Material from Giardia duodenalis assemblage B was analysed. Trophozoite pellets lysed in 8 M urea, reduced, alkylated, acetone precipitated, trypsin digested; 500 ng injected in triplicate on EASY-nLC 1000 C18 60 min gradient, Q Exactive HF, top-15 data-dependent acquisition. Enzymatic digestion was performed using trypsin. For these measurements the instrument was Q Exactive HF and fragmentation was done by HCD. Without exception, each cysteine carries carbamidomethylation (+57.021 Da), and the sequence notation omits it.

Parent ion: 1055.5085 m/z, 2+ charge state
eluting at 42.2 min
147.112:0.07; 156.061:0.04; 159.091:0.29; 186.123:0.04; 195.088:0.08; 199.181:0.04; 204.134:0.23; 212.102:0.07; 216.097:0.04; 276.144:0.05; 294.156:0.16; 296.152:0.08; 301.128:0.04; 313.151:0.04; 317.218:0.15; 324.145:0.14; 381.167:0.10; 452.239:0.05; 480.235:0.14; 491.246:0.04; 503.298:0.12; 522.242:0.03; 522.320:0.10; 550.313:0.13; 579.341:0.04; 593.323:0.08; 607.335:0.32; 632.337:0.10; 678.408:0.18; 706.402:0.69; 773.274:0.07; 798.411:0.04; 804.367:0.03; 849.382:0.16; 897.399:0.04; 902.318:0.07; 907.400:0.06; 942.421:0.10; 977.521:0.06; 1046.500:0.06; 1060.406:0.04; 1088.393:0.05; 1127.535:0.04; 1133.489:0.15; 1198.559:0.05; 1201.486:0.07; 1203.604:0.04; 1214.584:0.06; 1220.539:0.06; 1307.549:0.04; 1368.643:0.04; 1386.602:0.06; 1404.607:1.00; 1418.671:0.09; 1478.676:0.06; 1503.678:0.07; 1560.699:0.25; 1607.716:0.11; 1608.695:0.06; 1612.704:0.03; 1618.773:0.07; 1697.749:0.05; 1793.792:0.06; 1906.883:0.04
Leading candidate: LIWHGVPSSPECDEWLGK
Probability: 0.99
Close rivals: none
Calculated monoisotopic mass: 2108.9990 Da
Precursor mass error: +1.7 ppm
Backbone bonds with an ion: 13 of 17
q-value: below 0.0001
Observed mass: 2109.002 Da
Marked peaks: 1404.607 (y12) | 706.402 (b6) | 607.335 (b5) | 159.091 (imm W) | 1560.699 (y14) | 204.134 (y2) | 678.408 (a6) | 294.156 (int. HGV) | 849.382 (y15(2+)) | 1133.489 (y9) | 317.218 (y3) | 480.235 (int. WHGV) | 324.145 (int. WH) | 550.313 (b4) | 503.298 (y4) | 1607.716 (b14) | 381.167 (int. WHG) | 942.421 (y16(2+)) | 522.320 (a4) | 632.337 (y5) | 195.088 (int. HG) | 296.152 (int. WH-28) | 1503.678 (y13) | 147.112 (y1) | 1386.602 (y12-18) | 977.521 (b9) | 1793.792 (b15) | 1478.676 (b13) | 907.400 (y7) | 1046.500 (precursor-18(2+)) | 1697.749 (y15) | 186.123 (y2-18) | 1307.549 (y11) | 1906.883 (b16) | 897.399 (b15(2+)) | 579.341 (a5) | 199.181 (a2) | 1203.604 (b11) | 804.367 (b14(2+))